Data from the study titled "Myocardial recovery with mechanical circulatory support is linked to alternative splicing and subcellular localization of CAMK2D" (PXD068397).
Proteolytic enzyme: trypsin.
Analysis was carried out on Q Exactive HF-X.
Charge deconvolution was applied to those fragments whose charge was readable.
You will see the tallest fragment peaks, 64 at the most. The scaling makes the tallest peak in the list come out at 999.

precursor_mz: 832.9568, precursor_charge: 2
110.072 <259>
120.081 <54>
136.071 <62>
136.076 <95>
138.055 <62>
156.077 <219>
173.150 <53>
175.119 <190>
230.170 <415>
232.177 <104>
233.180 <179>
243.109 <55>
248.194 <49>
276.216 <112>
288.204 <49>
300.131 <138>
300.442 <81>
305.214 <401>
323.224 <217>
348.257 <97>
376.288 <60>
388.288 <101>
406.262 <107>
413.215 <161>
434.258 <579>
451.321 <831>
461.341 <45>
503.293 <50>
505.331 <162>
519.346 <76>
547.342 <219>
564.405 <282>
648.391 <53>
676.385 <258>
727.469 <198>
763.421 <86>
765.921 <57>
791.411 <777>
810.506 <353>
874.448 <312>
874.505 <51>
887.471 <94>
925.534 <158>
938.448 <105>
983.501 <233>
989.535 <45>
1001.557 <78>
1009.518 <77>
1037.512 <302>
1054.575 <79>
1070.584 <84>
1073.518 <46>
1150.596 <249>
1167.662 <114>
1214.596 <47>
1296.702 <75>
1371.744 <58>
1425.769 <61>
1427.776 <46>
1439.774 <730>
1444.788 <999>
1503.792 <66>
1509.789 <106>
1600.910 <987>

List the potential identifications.
[+304.2071]-ELEDM[+15.9949]YLK[+304.2071]
Confidence: 0.99

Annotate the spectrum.
451.321 (y1), 791.411 (b4), 434.258 (b1), 305.214 (cleaved tag), 810.506 (y4-CH4SO), 874.448 (b5-CH4SO), 1037.512 (b6-CH4SO), 564.405 (y2), 676.385 (b3), 1150.596 (b7-CH4SO), 547.342 (b2), 727.469 (y3), 925.534 (y5-CH4SO), 1167.662 (y7-CH4SO), 406.262 (a1), 938.448 (b5), 136.076 (immonium Y), 763.421 (a4), 1054.575 (y6-CH4SO), 519.346 (a2), 648.391 (a3), 874.505 (y4), 1214.596 (b7), 989.535 (y5)